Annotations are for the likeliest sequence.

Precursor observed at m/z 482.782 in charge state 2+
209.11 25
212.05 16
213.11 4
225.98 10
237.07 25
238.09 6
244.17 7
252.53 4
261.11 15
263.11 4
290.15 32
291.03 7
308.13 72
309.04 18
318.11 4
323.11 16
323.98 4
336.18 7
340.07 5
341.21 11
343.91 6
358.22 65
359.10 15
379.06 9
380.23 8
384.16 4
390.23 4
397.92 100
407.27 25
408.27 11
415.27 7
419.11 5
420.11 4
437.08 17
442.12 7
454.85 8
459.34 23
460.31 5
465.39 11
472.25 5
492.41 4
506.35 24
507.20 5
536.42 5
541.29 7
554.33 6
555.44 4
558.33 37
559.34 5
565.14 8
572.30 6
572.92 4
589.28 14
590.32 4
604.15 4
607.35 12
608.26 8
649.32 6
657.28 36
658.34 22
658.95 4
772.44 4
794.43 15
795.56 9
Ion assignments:
m/z 244.17: y2-NH3
m/z 261.11: y2
m/z 290.15: b3-H2O
m/z 308.13: b3
m/z 341.21: y3-NH3
m/z 358.22: y3
m/z 359.10: y3 13C
m/z 397.92: y7²⁺
m/z 407.27: b4
m/z 459.34: y4
m/z 460.31: y4 13C
m/z 506.35: b5
m/z 507.20: b5 13C
m/z 541.29: y5-NH3
m/z 558.33: y5
m/z 559.34: y5 13C
m/z 589.28: b6-H2O
m/z 590.32: b6-H2O 13C
m/z 607.35: b6
m/z 657.28: y6
m/z 794.43: y7
m/z 795.56: y7 13C
Candidates, best first:
1. GIHVVTPNK (99%)
Mods: none
Molecular formula: C43H73N13O12
Intensity explained: 61%
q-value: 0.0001
Neutral mass: 963.549 Da
Residues whose order the peaks leave open: G1-I2, N8-K9

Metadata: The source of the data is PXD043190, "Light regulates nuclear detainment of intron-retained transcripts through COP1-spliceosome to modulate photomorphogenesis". Origin (species): Arabidopsis thaliana. enzyme=trypsin. The fragmentation method was HCD, and the measurements were made on Orbitrap Fusion. Expect fragment mass errors of up to 0.5 m/z.